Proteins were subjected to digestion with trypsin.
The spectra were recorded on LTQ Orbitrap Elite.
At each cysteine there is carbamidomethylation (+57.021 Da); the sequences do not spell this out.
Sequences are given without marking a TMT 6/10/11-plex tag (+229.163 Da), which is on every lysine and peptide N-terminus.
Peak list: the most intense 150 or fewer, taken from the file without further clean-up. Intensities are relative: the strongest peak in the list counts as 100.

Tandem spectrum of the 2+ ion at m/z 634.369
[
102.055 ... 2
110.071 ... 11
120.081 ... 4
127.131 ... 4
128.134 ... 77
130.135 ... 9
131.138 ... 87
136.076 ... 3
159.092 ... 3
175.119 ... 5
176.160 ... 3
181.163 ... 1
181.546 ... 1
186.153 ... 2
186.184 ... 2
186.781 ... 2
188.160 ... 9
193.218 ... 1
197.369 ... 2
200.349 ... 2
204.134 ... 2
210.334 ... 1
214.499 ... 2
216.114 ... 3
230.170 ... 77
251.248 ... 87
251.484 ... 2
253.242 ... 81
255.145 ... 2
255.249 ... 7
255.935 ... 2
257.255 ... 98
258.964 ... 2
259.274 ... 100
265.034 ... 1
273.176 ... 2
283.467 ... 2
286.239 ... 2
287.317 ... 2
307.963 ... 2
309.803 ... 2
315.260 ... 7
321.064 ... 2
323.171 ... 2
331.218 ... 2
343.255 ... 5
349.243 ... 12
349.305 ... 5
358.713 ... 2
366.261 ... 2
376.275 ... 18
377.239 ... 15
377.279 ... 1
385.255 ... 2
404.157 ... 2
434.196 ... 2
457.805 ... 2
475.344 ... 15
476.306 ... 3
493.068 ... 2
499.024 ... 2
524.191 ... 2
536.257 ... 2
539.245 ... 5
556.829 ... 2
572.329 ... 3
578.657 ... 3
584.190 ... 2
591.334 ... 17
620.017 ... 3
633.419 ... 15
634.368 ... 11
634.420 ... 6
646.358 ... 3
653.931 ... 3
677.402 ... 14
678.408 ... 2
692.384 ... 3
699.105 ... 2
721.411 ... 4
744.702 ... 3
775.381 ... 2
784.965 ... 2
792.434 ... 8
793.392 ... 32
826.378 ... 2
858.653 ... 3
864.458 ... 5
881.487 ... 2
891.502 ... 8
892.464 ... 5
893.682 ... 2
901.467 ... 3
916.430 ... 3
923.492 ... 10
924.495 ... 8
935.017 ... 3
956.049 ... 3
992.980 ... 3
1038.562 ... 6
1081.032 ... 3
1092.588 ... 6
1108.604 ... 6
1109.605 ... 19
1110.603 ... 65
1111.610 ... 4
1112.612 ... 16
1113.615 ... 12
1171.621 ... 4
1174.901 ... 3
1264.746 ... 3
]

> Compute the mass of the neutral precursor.
M = (m/z − 1.00728) × 2 = 1266.723 Da.

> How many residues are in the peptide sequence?
7 amino acid residues.

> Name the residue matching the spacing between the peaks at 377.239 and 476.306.
The separation is 99.067, consistent with valine (V) at residue mass 99.068.

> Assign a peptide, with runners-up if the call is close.
FVDSDVK
Conf.: fairly high, 95%

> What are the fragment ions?
376.275 → y1
475.344 → y2
677.402 → y4
792.434 → y5
891.502 → y6
377.239 → b1
476.306 → b2
591.334 → b3
793.392 → b5
892.464 → b6
775.381 → b5-H2O
349.243 → a1
634.368 → prec 2+
120.081 → imm(F)
230.170 → cleaved tag
127.131 → tag reporter
128.134 → tag reporter
130.135 → tag reporter
131.138 → tag reporter
377.279 → y1 13C
678.408 → y4 13C